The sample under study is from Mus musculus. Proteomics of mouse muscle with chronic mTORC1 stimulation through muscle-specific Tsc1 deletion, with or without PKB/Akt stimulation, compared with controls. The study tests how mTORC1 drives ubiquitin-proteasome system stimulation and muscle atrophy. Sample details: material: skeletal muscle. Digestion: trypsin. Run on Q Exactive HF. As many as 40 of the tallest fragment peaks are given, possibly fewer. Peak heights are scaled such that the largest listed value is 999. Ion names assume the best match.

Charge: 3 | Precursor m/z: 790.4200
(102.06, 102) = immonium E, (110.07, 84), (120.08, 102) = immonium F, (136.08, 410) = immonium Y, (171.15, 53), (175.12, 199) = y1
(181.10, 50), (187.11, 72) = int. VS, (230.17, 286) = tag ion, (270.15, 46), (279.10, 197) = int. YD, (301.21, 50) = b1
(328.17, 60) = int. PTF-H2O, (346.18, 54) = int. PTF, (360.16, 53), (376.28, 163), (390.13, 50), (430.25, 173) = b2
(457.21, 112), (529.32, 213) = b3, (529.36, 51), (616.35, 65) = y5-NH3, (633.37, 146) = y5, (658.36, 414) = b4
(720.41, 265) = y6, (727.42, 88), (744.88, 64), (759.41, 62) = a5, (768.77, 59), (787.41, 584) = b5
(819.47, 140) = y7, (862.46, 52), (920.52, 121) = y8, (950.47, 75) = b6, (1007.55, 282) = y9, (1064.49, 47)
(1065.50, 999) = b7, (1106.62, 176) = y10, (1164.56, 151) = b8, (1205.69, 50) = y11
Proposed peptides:
#1 (tmt)-AEVEEYDVVVSTVSPTFIR [0.99]
Modifications: a TMT 6/10/11-plex tag on the N-terminus
Elemental formula: C104[13C]4H170N23[15N]O35
Monoisotopic mass: 2368.2365 Da
Precursor error: +0.7 ppm
Cleavages seen: 15 of 18
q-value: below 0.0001
Protein match: Dehydrogenase/reductase SDR family member 7C (Dhrs7c, Q8CHS7)
Residues: 207-225
Order not fixed by the main ion series: P15-I18